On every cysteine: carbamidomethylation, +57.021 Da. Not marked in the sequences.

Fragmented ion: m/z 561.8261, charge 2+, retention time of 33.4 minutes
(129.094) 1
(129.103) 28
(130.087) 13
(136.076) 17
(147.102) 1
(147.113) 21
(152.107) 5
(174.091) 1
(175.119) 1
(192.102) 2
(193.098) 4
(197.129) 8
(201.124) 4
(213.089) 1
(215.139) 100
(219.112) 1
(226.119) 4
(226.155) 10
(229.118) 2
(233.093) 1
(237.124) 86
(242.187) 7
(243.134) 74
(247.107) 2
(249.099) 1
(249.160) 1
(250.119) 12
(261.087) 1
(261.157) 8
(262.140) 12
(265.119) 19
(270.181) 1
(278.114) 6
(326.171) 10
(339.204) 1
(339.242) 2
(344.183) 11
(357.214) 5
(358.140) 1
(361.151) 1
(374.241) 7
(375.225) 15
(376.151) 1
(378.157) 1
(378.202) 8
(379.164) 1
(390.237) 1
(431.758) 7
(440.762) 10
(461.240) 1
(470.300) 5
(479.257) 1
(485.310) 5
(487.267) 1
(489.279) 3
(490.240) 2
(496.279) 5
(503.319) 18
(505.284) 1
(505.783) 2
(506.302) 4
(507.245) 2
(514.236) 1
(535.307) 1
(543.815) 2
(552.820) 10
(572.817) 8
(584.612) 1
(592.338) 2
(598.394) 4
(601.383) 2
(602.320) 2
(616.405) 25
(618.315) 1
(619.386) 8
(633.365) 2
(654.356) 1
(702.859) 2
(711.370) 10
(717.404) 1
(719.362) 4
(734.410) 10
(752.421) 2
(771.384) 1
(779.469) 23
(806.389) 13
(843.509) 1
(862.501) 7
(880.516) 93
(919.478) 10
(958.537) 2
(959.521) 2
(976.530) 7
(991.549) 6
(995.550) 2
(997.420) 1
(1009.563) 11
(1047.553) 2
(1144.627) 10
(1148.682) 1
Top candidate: LETYIKLDK
Confidence in the match: almost certain, 99%
Not ruled out: none in contention
Precursor mass error: +3.9 ppm | Share of listed intensity explained: 77% | Cleavages seen: 8 of 8 | Protein's organism: Homo sapiens | Neutral mass: 1121.638 Da | Stretches of unproven order: none
Assignments: 147.11 -> y1; 262.14 -> y2; 375.23 -> y3; 503.32 -> y4; 616.41 -> y5; 779.47 -> y6; 390.24 -> y6++; 880.52 -> y7; 440.76 -> y7++; 1009.56 -> y8; 505.28 -> y8++; 243.13 -> b2; 344.18 -> b3; 507.25 -> b4; 976.53 -> b8; 129.10 -> y1-H2O; 130.09 -> y1-NH3; 357.21 -> y3-H2O; 485.31 -> y4-H2O; 598.39 -> y5-H2O; 862.50 -> y7-H2O; 431.76 -> y7-H2O++; 991.55 -> y8-H2O; 496.28 -> y8-H2O++; 326.17 -> b3-H2O; 602.32 -> b5-H2O; 959.52 -> b8-NH3; 215.14 -> a2; 552.82 -> precursor-H2O++; 201.12 -> int LD-CO; 229.12 -> int LD; 237.12 -> int TY-CO; 242.19 -> int IK; 247.11 -> int TY-H2O; 265.12 -> int TY; 378.20 -> int TYI; 470.30 -> int IKLD; 506.30 -> int TYIK; 136.08 -> Imm-Y

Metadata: Sample from Homo sapiens. Protease: trypsin. Fragmentation | HCD.